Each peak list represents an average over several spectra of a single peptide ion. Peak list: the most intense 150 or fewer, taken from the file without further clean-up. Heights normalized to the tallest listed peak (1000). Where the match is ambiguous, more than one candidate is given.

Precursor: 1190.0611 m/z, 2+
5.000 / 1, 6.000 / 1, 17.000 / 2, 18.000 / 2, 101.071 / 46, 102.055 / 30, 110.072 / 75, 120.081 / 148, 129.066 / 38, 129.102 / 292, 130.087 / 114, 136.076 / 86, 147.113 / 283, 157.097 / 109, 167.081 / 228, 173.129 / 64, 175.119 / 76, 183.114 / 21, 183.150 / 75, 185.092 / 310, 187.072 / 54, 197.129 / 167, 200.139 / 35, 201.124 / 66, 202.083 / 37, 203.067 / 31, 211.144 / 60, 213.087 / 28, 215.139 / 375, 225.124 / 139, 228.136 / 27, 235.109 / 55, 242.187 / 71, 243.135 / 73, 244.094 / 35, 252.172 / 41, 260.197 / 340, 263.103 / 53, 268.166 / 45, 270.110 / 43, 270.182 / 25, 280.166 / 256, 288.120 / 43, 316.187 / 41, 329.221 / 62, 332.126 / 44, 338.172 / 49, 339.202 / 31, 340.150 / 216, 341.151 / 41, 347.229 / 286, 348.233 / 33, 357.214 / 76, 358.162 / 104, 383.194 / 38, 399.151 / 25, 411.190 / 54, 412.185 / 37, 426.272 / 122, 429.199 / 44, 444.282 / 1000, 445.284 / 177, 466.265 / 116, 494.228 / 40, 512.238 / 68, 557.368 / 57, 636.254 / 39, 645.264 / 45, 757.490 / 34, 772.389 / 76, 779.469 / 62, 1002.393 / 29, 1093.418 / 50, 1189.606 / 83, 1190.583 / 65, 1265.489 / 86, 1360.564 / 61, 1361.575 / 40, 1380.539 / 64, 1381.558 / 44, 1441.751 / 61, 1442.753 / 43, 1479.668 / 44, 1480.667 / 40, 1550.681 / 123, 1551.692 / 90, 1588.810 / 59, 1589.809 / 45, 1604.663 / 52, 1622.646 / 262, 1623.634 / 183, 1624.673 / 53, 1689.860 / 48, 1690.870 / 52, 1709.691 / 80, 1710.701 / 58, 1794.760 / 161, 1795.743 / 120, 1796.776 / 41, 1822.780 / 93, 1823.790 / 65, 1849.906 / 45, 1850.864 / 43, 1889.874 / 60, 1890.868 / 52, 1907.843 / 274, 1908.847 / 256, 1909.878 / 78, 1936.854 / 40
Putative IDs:
* EIDATC(cam)TFSNQAFDSLIPSLK and a sodium ion in place of a proton (+21.982 Da), position not fixed by the fragments: confident, 99%
Peak annotations:
101.071 Q immonium
102.055 a(1)+
120.081 F immonium
129.102 y(1)-H2O+
130.087 y(1)-NH3+
147.113 y(1)+
157.097 PS-CO internal
167.081 PS-H2O internal
173.129 SL-CO internal
183.114 SL-H2O internal
183.150 IP-CO internal
185.092 PS internal
187.072 DA internal
201.124 SL internal
202.083 SN internal
211.144 IP internal
215.139 a(2)+
225.124 b(2)-H2O+
235.109 FS internal
242.187 y(2)-H2O+
243.135 b(2)+
260.197 y(2)+
270.110 DAT-H2O internal
288.120 DAT internal
329.221 y(3)-H2O+
340.150 b(3)-H2O+
341.151 b(3)-H2O+ isotope
347.229 y(3)+
348.233 y(3)+ isotope
358.162 b(3)+
411.190 b(4)-H2O+
426.272 y(4)-H2O+
429.199 b(4)+
444.282 y(4)+
445.284 y(4)+ isotope
512.238 b(5)-H2O+
557.368 y(5)+
757.490 y(7)+
1441.751 y(13)+
1442.753 y(13)+ isotope
1588.810 y(14)+
1589.809 y(14)+ isotope
1604.663 b(14)-H2O+
1622.646 b(14)+
1623.634 b(14)+ isotope
1689.860 y(15)+
1690.870 y(15)+ isotope
1709.691 b(15)+
1710.701 b(15)+ isotope
1794.760 a(16)+
1795.743 a(16)+ isotope
1796.776 a(16)+ 2nd isotope
1822.780 b(16)+
1823.790 b(16)+ isotope
1849.906 y(16)+

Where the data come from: The sample comes from Escherichia coli. How were the ions fragmented? By HCD.